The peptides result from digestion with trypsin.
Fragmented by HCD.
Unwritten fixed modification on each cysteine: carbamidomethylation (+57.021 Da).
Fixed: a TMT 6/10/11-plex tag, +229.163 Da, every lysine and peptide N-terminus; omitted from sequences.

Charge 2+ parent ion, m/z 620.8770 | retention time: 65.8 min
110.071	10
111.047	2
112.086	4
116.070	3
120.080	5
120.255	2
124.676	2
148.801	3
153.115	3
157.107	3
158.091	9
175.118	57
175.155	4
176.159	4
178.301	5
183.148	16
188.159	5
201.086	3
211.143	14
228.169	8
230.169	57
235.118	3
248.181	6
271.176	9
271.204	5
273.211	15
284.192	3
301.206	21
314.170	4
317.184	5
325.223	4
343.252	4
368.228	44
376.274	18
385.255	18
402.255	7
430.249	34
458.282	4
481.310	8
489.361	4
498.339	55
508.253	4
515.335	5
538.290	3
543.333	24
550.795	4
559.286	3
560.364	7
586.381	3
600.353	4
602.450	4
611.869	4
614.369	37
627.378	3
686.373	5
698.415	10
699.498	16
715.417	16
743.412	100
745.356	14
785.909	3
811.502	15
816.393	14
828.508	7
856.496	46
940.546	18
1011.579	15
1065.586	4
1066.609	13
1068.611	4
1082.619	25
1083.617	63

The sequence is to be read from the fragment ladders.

Precursor m/z = 620.8770, charge = 2+, neutral mass = 1239.739 Da.

y ions: C-terminus first, starting mass water plus a proton (19.018):
y1 175.118: +156.100 = R
y3 385.255: +210.137 = a gap that could be L/I + P
y4 498.339: +113.084 = L/I
y5 627.378: +129.039 = E
y6 698.415: +71.037 = A
y7 811.502: +113.087 = L/I
y8 940.546: +129.044 = E
Remaining mass between the last y ion and MH+: 300.20 = A with the terminal +229.16

b series (read from the N-terminus; start 1.007, a proton):
b1 301.206: +300.199 = A with the terminal +229.16
b2 430.249: +129.043 = E
b3 543.333: +113.084 = L/I
b4 614.369: +71.036 = A
b5 743.412: +129.043 = E
b6 856.496: +113.084 = L/I
Gap between the last b ion and the whole peptide (MH+, less water): 366.24 = a gap of unknown composition

The steps fix AELAEL{210.137}R, where a mass stands for residues that they leave open. Mass does not tell L from I, so L stands for either.

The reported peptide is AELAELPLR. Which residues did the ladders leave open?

210.137 Da is PL, whose residues add up to 210.137.
Total: 1239.739 Da calculated, 1239.739 Da from the precursor.

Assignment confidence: 0.99
What each peak is: {"b5+": 743.412, "tag ion": 230.169, "y1+": 175.118, "y4+": 498.339, "b6+": 856.496, "y3-NH3+": 368.228, "b4+": 614.369, "b2+": 430.249, "b3+": 543.333, "b1+": 301.206, "y3+": 385.255, "y8+": 940.546, "a5+": 715.417, "int LP-CO": 183.148, "y7+": 811.502, "a1+": 273.211, "int LP": 211.143, "y6+": 698.415, "y2-NH3+": 271.176, "y1-NH3+": 158.091, "y4-NH3+": 481.310, "a2+": 402.255, "a3+": 515.335, "p-H2O++": 611.869, "imm R-NH3": 112.086, "int ELA": 314.170, "y5+": 627.378, "int AE": 201.086, "y1-H2O+": 157.107}